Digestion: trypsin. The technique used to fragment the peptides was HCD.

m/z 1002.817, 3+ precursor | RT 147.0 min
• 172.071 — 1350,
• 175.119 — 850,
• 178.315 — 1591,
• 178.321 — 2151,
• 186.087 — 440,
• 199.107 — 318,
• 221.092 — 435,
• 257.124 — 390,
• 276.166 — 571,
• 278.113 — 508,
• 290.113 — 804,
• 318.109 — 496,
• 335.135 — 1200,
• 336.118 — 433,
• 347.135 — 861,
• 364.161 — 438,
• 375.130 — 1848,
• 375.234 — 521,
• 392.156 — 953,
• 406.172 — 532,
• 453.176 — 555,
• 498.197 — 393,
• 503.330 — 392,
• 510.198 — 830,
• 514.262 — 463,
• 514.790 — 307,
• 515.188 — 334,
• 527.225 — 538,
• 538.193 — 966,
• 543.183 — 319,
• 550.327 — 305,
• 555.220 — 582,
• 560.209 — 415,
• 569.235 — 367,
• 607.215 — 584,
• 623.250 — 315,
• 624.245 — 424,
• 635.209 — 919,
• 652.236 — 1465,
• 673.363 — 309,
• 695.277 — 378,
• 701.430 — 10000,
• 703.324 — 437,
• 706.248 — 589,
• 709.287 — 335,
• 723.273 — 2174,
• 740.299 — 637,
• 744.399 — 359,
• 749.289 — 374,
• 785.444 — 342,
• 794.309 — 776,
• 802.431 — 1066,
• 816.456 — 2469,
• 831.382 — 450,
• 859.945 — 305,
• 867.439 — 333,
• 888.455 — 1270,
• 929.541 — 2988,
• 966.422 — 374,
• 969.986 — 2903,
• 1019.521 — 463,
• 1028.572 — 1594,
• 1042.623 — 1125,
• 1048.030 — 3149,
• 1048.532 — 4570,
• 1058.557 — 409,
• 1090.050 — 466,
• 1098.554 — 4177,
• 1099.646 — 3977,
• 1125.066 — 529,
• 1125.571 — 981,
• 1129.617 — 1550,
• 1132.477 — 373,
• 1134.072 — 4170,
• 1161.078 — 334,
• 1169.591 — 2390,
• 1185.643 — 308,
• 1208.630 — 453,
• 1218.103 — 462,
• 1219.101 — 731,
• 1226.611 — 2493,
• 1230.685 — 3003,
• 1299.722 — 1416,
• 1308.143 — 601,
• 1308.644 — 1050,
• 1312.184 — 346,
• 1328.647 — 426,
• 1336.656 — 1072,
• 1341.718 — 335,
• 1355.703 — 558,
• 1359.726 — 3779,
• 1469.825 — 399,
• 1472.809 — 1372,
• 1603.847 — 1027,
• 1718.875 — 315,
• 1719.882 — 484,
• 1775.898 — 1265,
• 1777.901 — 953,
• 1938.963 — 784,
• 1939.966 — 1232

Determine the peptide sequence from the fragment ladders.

For the precursor at m/z 1002.817 in charge state 3+, the neutral mass is 3005.429 Da.

y ladder from the C-terminus, baseline water + proton = 19.018:
y1 175.119: +156.101 = R
y2 276.166: +101.047 = T
y3 375.234: +99.068 = V
y4 503.330: +128.096 = K
y6 701.430: +198.100 = possibly P + T
y7 816.456: +115.026 = D
y8 929.541: +113.085 = L/I
y9 1042.623: +113.082 = L/I
y10 1099.646: +57.023 = G
y11 1230.685: +131.039 = M
y12 1359.726: +129.041 = E
y13 1472.809: +113.083 = L/I
y14 1603.847: +131.038 = M
y15 1718.875: +115.028 = D
y16 1775.898: +57.023 = G
y17 1938.963: +163.065 = Y
From: last y ion; to: whole peptide (MH+); difference: 1067.47 = residues not identified by this step

Start at 1.007 (a proton) and follow the b series from the N-terminus:
b2 172.071: +171.064 = possibly G + N
b3 335.135: +163.064 = Y
b4 392.156: +57.021 = G
b5 555.220: +163.064 = Y
b7 740.299: +185.079 = possibly A + N, or G + Q

Joining the ladders at b 740.299 and y 1938.963: 328.18 = residues not identified by this step

Together the steps give [171.064 Da]YGY[185.079 Da][328.18 Da]YGDMLEMGLLD[198.100 Da]KVTR, with each open stretch written as its mass. Read L as L or I.

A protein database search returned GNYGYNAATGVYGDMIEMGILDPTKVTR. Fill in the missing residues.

171.064 Da is GN, whose residues add up to 171.064.
185.079 Da is NA, whose residues add up to 185.080.
328.18 Da is ATGV, whose residues add up to 328.175.
198.100 Da is PT, whose residues add up to 198.100.
Calculated mass 3005.426 Da; observed 3005.429 Da.

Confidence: secure
Marked peaks:
b2 172.071
y1 175.119
internal NA 186.087
internal PT 199.107
internal YG 221.092
internal NAA 257.124
y2 276.166
internal NY 278.113
b3-NH3 318.109
b3 335.135
internal YGD 336.118
a4 364.161
b4-NH3 375.130
y3 375.234
b4 392.156
internal GYNA 406.172
internal NYGY 498.197
y4 503.330
a5 527.225
b5-NH3 538.193
y10^2+ 550.327
b5 555.220
b6-NH3 652.236
y6 701.430
b7-NH3 723.273
b7 740.299
b8-NH3 794.309
y14^2+ 802.431
y7 816.456
y15^2+ 859.945
y16^2+ 888.455
y8 929.541
y17^2+ 969.986
y18^2+ 1019.521
y9 1042.623
y19^2+ 1048.030
y19^2+ iso1 1048.532
y20-NH3^2+ 1090.050
y20^2+ 1098.554
y10 1099.646
y21-H2O^2+ 1125.066
y21-H2O^2+ iso1 1125.571
y21^2+ 1134.072
y22-NH3^2+ 1161.078
y22^2+ 1169.591
y23-NH3^2+ 1218.103
y23^2+ 1226.611
y11 1230.685
y24^2+ 1308.143
y24^2+ iso1 1308.644
y25^2+ 1336.656
y12-H2O 1341.718
y12 1359.726
y13 1472.809
y14 1603.847
y15 1718.875
y15 iso1 1719.882
y16 1775.898
y17 1938.963
y17 iso1 1939.966